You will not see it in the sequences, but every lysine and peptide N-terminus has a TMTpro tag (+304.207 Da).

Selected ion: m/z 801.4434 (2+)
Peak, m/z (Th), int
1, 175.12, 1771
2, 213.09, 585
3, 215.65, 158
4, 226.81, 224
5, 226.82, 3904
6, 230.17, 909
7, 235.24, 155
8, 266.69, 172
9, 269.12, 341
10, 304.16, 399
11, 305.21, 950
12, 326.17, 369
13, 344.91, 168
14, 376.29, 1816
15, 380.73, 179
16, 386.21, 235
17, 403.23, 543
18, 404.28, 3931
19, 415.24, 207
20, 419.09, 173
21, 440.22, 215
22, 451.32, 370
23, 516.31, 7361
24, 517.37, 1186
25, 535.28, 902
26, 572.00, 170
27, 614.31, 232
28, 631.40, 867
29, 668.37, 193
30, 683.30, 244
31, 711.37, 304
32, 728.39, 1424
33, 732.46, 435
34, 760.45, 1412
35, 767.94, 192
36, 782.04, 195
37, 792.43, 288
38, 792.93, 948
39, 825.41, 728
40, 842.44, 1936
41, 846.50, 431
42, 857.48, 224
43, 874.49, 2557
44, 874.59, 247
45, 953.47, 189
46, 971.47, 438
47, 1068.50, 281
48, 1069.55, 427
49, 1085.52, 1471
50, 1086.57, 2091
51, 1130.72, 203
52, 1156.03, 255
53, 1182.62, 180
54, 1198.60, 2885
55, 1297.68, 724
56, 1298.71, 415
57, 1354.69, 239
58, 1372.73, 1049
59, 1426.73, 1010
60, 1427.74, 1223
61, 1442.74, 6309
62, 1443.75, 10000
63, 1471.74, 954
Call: VLNENPDLVER [confident]
Elemental formula: C63[13C]7H117N17[15N]2O23; Precursor error: -1.4 ppm; Intensity explained: 55%; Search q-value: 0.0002; Protein: Outer membrane protein (Bd0883, Q6MPH1); Organism: Bdellovibrio bacteriovorus; Order not shown by the fragments: P6-D7
Interpreted peaks: 175.12 (y1) | 213.09 (int PD) | 304.16 (y2) | 305.21 (intact tag) | 326.17 (int PDL) | 376.29 (a1) | 386.21 (y3-17) | 403.23 (y3) | 404.28 (b1) | 440.22 (int NPDL) | 516.31 (y4) | 517.37 (b2) | 614.31 (y5-17) | 631.40 (b3) | 711.37 (y6-17) | 728.39 (y6) | 732.46 (a4) | 760.45 (b4) | 792.93 (prec-17^2+) | 825.41 (y7-17) | 842.44 (y7) | 846.50 (a5) | 874.49 (b5) | 953.47 (y8-18) | 971.47 (y8) | 1068.50 (y9-17) | 1069.55 (b7-17) | 1085.52 (y9) | 1086.57 (b7) | 1198.60 (y10) | 1298.71 (b9)

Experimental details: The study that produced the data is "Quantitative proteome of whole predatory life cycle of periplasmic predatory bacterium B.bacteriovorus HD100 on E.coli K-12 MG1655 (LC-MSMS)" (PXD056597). The analysed material came from Bdellovibrio bacteriovorus HD100. Cleaved with trypsin. The measurements were made on Orbitrap Fusion Lumos.